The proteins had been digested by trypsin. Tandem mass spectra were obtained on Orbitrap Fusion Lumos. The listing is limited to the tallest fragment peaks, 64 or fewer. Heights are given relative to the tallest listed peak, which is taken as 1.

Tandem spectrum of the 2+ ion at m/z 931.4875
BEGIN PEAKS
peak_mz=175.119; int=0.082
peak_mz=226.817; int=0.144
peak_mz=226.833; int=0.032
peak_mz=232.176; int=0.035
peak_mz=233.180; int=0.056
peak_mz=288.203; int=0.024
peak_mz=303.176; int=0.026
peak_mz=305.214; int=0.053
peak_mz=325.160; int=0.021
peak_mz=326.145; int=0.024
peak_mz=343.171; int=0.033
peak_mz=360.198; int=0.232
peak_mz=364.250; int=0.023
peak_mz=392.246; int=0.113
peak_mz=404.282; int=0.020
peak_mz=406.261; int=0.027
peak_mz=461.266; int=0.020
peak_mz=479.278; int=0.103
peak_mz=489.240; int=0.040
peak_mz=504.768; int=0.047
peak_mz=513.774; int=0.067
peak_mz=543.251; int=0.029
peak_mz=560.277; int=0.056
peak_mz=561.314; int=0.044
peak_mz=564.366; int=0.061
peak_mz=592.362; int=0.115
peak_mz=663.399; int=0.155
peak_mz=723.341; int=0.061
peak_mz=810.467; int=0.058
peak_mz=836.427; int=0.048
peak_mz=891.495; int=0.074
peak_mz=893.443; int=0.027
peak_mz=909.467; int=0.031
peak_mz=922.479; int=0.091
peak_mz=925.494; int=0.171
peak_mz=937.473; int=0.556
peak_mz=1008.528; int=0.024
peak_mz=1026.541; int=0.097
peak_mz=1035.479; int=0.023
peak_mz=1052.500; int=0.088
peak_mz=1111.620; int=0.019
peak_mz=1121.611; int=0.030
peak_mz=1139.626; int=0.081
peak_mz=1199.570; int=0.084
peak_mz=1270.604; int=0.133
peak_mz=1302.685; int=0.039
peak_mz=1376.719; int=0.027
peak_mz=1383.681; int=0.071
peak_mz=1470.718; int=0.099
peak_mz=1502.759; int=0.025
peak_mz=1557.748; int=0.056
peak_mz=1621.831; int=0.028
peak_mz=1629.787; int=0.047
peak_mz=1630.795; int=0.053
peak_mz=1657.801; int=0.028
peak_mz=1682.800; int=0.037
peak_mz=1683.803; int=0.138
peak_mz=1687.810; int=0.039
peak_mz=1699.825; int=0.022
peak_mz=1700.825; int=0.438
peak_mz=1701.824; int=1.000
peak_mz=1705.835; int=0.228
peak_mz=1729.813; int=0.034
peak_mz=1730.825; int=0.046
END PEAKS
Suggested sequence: [+304.2071]-SSLAFDTLYAEGQR
Match probability: 0.99
Modifications: a TMTpro tag on the N-terminus
Molecular formula: C76[13C]7H129N19[15N]2O27
Precursor mass error: +3.3 ppm
Bonds covered: 13 of 13
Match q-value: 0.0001
Precursor neutral mass: 1860.960 Da
Peaks accounted for:
- 175.119: y1
- 303.176: y2
- 360.198: y3
- 489.240: y4
- 560.277: y5
- 723.341: y6
- 836.427: y7
- 937.473: y8
- 1052.500: y9
- 1199.570: y10
- 1270.604: y11
- 1383.681: y12
- 1470.718: y13
- 392.246: b1
- 479.278: b2
- 592.362: b3
- 663.399: b4
- 810.467: b5
- 925.494: b6
- 1026.541: b7
- 1139.626: b8
- 1302.685: b9
- 1502.759: b11
- 343.171: y3-17
- 543.251: y5-17
- 1035.479: y9-17
- 461.266: b2-18
- 1008.528: b7-18
- 1121.611: b8-18
- 364.250: a1
- 564.366: a3
- 922.479: parent-18(2+)
- 305.214: whole tag